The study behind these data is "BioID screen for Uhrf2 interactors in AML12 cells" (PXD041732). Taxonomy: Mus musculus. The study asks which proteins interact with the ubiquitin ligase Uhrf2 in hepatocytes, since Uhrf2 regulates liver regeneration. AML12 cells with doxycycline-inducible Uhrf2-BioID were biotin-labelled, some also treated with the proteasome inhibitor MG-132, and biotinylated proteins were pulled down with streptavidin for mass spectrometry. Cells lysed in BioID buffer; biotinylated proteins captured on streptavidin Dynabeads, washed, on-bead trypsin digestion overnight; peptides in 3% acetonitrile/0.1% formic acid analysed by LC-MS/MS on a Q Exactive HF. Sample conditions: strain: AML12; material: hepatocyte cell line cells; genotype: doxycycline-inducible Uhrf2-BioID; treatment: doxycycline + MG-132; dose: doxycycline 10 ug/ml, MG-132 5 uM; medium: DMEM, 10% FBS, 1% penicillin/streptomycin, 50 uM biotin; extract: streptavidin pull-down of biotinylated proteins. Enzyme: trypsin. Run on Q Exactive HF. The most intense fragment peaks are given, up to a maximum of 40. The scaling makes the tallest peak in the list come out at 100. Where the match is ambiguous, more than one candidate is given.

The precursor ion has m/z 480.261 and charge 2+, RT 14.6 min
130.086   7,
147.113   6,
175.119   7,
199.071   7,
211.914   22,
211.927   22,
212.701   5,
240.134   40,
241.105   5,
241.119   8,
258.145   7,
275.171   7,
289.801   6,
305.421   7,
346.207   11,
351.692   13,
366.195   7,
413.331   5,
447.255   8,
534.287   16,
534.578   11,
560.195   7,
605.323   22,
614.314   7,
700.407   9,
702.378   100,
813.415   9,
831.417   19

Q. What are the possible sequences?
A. KEPASTAGAK
Probability correct: 99%
Could also be: none

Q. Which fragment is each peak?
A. 147.113 y1 +K, 275.171 y3 +GA, 346.207 y4 +A, 447.255 y5 +T, 534.287 y6 +S, 605.323 y7 +A, 702.378 y8 +P, 351.692 y8²⁺, 831.417 y9 +E, 258.145 b2 +KE, 614.314 b6, 813.415 b9 +AGA, 130.086 y1-NH3, 240.134 b2-H2O, 241.119 b2-NH3

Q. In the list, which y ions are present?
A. y1, y3, y4, y5, y6, y7, y8 and y9.

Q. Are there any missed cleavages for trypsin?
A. 1 altogether: after K1.

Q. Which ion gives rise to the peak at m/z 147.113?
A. m/z: 147.113 | Ion: y1 | Description: the last residue (K), charge 1+